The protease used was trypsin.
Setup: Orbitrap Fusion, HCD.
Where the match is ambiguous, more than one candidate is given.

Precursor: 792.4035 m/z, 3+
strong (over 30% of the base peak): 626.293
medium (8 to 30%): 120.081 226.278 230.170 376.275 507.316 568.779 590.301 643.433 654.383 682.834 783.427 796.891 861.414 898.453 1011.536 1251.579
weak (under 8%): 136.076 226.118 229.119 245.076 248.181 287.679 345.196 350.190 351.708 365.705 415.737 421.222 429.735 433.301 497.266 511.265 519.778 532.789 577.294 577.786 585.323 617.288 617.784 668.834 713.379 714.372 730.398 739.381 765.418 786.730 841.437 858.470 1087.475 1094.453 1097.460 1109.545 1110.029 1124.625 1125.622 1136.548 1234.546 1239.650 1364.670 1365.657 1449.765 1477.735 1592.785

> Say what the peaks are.
y1: 376.275
y2: 507.316
y3: 654.383
y4: 783.427
y5: 898.453
y6: 1011.536
y7: 1124.625
y8: 1239.650
b1: 345.196
b4: 730.398
b4^2: 365.705
b5: 858.470
b5^2: 429.735
b6^2: 511.265
b7: 1136.548
b7^2: 568.779
b8: 1251.579
b8^2: 626.293
b9: 1364.670
b9^2: 682.834
b10: 1477.735
b10^2: 739.381
b11: 1592.785
b11^2: 796.891
b12^2: 861.414
y4-H2O: 765.418
y6-H2O^2: 497.266
y9-H2O^2: 668.834
b3-NH3: 585.323
b4-NH3: 713.379
b5-NH3: 841.437
b5-NH3^2: 421.222
b8-NH3: 1234.546
b8-H2O^2: 617.288
b8-NH3^2: 617.784
precursor-NH3^3: 786.730
int DL: 229.119
int DE: 245.076
imm(F): 120.081
imm(Y): 136.076
intact tag: 230.170
y7 13C: 1125.622

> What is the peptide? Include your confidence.
[TMT6plex]-DRTQQYDDLIDEFMK[TMT6plex], probability 99%

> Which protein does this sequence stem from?
NAD-dependent malic enzyme, mitochondrial (ME2, P23368), residues 226 to 240.

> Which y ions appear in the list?
y1, y2, y3, y4, y5, y6, y7 and y8.

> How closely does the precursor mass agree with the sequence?
The m/z calculates to 792.4033, so the error is +0.3 ppm.